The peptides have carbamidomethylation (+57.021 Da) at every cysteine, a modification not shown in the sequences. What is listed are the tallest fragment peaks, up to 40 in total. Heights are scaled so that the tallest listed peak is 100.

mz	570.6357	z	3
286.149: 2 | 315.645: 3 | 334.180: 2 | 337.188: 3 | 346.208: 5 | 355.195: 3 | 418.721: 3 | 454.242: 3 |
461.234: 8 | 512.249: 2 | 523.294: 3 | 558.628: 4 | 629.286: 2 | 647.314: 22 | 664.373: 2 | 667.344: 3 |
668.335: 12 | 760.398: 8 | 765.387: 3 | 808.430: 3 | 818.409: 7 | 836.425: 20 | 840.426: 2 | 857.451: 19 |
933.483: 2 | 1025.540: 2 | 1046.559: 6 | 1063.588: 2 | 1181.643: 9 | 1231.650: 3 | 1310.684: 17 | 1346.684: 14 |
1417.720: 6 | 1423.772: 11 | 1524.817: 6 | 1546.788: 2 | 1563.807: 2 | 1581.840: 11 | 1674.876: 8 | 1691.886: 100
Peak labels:
y3	346.208
y4	461.234
y5	647.314
y6	760.398
y7	857.451
y9	1025.540
y10	1181.643
y11	1310.684
y12	1423.772
y13	1524.817
y14	1581.840
b10	1063.588
y5-NH3++	315.645
y7-NH3	840.426
b6-NH3	668.335
b6-H2O++	334.180
b7-NH3	765.387
b8-NH3	836.425
b8-NH3++	418.721
b9-NH3	933.483
b10-NH3	1046.559
b10-H2O++	523.294
b11-H2O	1231.650
b12-H2O	1346.684
b13-H2O	1417.720
internal-ER	286.149
internal-ERPA	454.242
internal-PLWD	512.249
Putative peptide: QGTLERPAPLWDAQK
How sure: confident, 99%
Modified residues: none
Elemental formula: C76H120N22O23
Bonds covered: 11 of 14
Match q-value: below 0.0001
From protein: Uncharacterized protein (CCNA_02295, A0A0H3C8Q2)
Species: Caulobacter vibrioides

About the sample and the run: The material is from Caulobacter vibrioides NA1000. The sample: strain: NA1000; material: whole cells. The digest was prepared with trypsin. The mass spectrometer used for acquisition was timsTOF Pro.